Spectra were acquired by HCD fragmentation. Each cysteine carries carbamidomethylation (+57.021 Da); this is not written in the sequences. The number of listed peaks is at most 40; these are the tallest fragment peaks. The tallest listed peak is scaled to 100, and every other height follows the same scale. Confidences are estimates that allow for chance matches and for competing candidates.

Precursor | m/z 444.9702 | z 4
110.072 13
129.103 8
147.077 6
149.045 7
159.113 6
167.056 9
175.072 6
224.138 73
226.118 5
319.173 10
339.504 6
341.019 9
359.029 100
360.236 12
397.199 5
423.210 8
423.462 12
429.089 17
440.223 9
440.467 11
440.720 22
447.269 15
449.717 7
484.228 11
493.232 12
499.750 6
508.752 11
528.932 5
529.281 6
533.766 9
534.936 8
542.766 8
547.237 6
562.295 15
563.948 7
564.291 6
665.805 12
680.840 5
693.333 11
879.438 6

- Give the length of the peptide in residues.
  16 residues long.

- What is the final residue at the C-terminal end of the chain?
  K, that is, lysine.

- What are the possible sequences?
  SSDKEITHSVMDSGRK (prob. 99%)

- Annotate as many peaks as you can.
  - 110.072: imm(H)
- 129.103: y1-18
- 147.077: a2
- 175.072: b2
- 224.138: y4^2
- 339.504: y9^3
- 360.236: y3
- 423.210: y15^4
- 423.462: y15^4+i
- 440.223: y8^2
- 440.467: precursor-18^4
- 440.720: precursor-18^4+i
- 447.269: y4
- 449.717: b8^2
- 484.228: b9-18^2
- 493.232: b9^2
- 499.750: y9-18^2
- 508.752: y9^2
- 533.766: b10-18^2
- 534.936: y14^3
- 542.766: b10^2
- 547.237: b5
- 562.295: y5
- 563.948: y15^3
- 665.805: b12^2
- 693.333: y6
- 879.438: y8